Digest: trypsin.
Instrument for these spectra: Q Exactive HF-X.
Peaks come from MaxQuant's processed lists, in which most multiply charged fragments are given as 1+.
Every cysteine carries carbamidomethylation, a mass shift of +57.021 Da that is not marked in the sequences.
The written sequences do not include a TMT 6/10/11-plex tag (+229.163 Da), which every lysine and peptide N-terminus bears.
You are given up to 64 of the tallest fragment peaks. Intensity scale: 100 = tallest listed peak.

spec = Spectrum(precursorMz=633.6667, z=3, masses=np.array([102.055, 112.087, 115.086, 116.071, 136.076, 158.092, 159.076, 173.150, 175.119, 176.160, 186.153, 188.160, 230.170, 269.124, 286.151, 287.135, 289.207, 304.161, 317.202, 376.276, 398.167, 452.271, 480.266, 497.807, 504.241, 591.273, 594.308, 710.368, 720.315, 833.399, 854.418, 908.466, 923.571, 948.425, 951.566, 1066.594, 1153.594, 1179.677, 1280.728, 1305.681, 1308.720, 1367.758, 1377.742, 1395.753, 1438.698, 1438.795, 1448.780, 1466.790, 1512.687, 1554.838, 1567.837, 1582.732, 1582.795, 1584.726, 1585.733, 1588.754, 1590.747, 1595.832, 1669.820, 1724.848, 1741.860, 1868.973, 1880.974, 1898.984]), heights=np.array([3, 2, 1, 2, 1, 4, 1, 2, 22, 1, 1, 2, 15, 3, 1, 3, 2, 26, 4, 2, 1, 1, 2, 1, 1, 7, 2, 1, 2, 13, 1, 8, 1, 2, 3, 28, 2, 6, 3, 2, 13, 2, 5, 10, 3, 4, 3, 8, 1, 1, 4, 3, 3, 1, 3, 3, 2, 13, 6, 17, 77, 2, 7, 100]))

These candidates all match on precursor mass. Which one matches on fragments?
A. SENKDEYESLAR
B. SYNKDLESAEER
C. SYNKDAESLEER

Answer B: SYNKDLESAEER. Tally of matched b and y ions: 4 for A, 20 for B and 15 for C.

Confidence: confident, 99%
Assigned peaks:
m/z 175.119: y1
m/z 304.161: y2
m/z 504.241: y4
m/z 591.273: y5
m/z 720.315: y6
m/z 833.399: y7
m/z 948.425: y8
m/z 1305.681: y9
m/z 710.368: y10^2+
m/z 1582.795: y11
m/z 317.202: b1
m/z 480.266: b2
m/z 594.308: b3
m/z 951.566: b4
m/z 1066.594: b5
m/z 1179.677: b6
m/z 1308.720: b7
m/z 1395.753: b8
m/z 1466.790: b9
m/z 1595.832: b10
m/z 158.092: y1-17
m/z 286.151: y2-18
m/z 287.135: y2-17
m/z 1377.742: b8-18
m/z 1448.780: b9-18
m/z 289.207: a1
m/z 452.271: a2
m/z 923.571: a4
m/z 1280.728: a7
m/z 1367.758: a8
m/z 1438.795: a9
m/z 1567.837: a10
m/z 1898.984: parent
m/z 159.076: int(SA)
m/z 102.055: imm E
m/z 112.087: imm R-17
m/z 136.076: imm Y
m/z 230.170: cleaved tag